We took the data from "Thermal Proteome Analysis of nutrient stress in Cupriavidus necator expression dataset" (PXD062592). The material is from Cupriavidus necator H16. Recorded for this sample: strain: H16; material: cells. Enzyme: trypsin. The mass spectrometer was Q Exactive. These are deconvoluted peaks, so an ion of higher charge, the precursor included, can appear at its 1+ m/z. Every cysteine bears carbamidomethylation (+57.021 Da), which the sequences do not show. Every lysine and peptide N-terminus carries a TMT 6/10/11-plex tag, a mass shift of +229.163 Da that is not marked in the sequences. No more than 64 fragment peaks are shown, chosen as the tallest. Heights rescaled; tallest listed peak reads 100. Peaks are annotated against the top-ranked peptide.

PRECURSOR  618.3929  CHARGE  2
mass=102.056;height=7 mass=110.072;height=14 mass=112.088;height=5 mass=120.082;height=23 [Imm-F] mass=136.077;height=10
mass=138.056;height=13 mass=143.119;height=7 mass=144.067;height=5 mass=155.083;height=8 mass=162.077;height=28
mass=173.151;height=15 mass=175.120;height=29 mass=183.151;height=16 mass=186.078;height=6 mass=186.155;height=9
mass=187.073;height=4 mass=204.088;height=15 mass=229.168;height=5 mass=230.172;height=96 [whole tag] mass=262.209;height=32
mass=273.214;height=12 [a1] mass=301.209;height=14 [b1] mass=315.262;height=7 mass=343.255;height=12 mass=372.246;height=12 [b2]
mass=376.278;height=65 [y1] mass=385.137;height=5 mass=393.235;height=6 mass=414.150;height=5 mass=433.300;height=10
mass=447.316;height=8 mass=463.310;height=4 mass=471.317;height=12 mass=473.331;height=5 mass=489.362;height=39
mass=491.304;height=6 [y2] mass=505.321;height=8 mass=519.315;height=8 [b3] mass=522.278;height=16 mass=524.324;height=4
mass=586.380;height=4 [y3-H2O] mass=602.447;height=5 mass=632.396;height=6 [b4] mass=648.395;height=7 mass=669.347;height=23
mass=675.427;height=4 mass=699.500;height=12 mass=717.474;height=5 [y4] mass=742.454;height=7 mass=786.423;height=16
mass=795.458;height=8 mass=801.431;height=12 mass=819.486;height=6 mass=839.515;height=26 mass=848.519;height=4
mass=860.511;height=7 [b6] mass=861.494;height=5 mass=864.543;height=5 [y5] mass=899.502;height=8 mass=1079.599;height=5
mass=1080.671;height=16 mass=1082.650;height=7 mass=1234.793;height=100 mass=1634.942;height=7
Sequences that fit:
- AAFLIDK (prob. 98%)
Modifications: only the fixed ones
Elemental formula: C53[13C]8H100N10[15N]2O14
Theoretical neutral mass: 1234.7691 Da
Precursor error: +1.7 ppm
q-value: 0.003
From protein: Pyruvate dehydrogenase E1 component (pdhA, Q59097)
Protein's organism: Cupriavidus necator
Precursor neutral mass: 1234.771 Da
Order not shown by the fragments: none